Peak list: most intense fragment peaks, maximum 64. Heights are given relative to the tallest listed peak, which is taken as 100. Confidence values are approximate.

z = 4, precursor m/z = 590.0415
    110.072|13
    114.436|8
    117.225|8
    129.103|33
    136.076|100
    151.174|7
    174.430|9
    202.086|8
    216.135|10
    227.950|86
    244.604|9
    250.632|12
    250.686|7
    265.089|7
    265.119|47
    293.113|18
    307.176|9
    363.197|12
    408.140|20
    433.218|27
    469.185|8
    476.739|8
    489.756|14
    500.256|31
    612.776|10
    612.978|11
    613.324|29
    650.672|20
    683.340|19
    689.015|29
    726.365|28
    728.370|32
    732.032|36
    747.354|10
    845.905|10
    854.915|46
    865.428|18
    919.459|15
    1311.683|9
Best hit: YEDIKSKEEQELHDIHSTR (confident, 99%)
Modified residues: none; Formula: C100H157N29O37; Calculated mass: 2356.1295 Da; Error: +3.1 ppm; Backbone bonds with an ion: 12 of 18
Marked peaks: 363.197 [y3]; 500.256 [y4]; 250.632 [y4²⁺]; 307.176 [y5²⁺]; 728.370 [y6]; 865.428 [y7]; 433.218 [y7²⁺]; 489.756 [y8²⁺]; 747.354 [y12²⁺]; 854.915 [y14²⁺]; 612.978 [y15³⁺]; 650.672 [y16³⁺]; 689.015 [y17³⁺]; 732.032 [y18³⁺]; 293.113 [b2]; 408.140 [b3]; 845.905 [y14-H2O²⁺]; 265.119 [a2]; 216.135 [int KS]; 110.072 [imm H]; 136.076 [imm Y]

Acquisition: Species in the dataset: Mus musculus and Heterocephalus glaber. Tissue homogenized in RIPA, SDS-PAGE, gel bands (22-65 kDa) excised, reduced, alkylated, trypsin digested, StageTip cleanup; nanoLC C18 on Orbitrap Exploris 480 with FAIMS (-40/-60 V), DDA top 12. Conditions of this sample: extract: in-gel tryptic digest. enzyme=trypsin. The instrument in this experiment was Orbitrap Exploris 480; ions were fragmented by HCD.